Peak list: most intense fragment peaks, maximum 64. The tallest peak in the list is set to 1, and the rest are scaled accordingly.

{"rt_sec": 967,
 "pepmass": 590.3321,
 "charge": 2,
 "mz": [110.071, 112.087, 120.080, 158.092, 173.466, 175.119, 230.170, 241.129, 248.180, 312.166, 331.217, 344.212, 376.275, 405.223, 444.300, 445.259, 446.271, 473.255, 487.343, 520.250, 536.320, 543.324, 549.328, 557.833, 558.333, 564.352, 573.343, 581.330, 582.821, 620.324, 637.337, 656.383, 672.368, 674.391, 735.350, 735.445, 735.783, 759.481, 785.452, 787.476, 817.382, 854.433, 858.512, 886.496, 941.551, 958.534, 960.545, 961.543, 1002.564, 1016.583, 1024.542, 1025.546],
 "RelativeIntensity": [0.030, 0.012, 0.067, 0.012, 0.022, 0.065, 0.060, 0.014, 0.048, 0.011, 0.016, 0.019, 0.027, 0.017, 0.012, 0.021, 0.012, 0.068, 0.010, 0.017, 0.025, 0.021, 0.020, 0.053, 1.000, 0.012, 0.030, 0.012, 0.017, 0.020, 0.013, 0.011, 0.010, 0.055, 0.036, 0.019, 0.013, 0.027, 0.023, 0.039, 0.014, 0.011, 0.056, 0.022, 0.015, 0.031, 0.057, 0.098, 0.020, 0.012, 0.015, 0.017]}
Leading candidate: [TMT6plex]-TLETIAM[Oxidation]R
P(correct): 0.90
Modified residues: a TMT 6/10/11-plex tag on the N-terminus and oxidation on M7
Chemical formula: C47[13C]4H91N12[15N]O16S
Calculated mass: 1178.6532 Da
Error: -3.0 ppm
Intensity explained: 62%
Bond coverage: 7 of 7
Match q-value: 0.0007
Protein match: Isopenicillin N synthase-like Fe(2+) 2OG dioxygenase domain-containing protein (CTHT_0021570, G0S3K4)
Measured neutral mass: 1178.650 Da
Order not fixed by the main ion series: none
Annotated peaks:
175.119	y1
331.217	b1
444.300	b2
573.343	b3
674.391	b4
787.476	b5
858.512	b6
158.092	y1-NH3
543.324	y5-CH4SO
672.368	y6-CH4SO
785.452	y7-CH4SO
656.383	b4-H2O
941.551	b7-CH4SO
759.481	a5
558.333	parent-CH4SO++
581.330	parent-H2O++
112.087	Imm-R-NH3
230.170	whole tag

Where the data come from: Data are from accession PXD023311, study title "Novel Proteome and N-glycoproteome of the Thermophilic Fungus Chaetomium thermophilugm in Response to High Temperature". The sample was taken from Thermochaetoides thermophila. Experimental condition: strain: CGMCC 3.17990; material: mycelium; medium: CCM medium; time: 3 days growth; temperature: 30, 50 and 55 °C mixed in one TMT set; fraction: 6. Protease: trypsin. Fragmentation was carried out by HCD, with Q Exactive Plus as the instrument.